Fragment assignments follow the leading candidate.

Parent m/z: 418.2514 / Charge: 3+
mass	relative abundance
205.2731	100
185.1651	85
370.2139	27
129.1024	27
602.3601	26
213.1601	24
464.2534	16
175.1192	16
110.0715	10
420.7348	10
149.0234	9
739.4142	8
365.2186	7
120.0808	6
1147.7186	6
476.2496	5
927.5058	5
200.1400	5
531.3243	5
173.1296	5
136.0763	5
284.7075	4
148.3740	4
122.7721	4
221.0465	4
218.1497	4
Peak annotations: y1+ +R (175.1192); y4+ +DLK (531.3243); y5+ +A (602.3601); y6+ +H (739.4142); y6++ (370.2139); y7++ +T (420.7348); y8+ +S (927.5058); y8++ (464.2534); b2+ +IV (213.1601); y3-NH3++ (200.1400); a2+ (185.1651); Imm-H (110.0715)
Possible sequences:
* IVISTHADLKR (near certain, 99%)
Monoisotopic mass: 1251.7299 Da | Precursor mass error: +2.0 ppm | Protein match: DUF552 domain-containing protein (PF1828, Q8TZZ5) | Protein positions: 56-66 | Organism: Pyrococcus furiosus | Residues the ladder does not order: I1-V2, D8-K10

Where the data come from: The sample was prepared from Pyrococcus furiosus. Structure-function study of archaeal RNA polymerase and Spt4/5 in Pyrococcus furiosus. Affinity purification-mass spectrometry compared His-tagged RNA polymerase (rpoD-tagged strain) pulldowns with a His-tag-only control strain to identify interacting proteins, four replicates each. Digest: trypsin. Instrument | Q Exactive HF.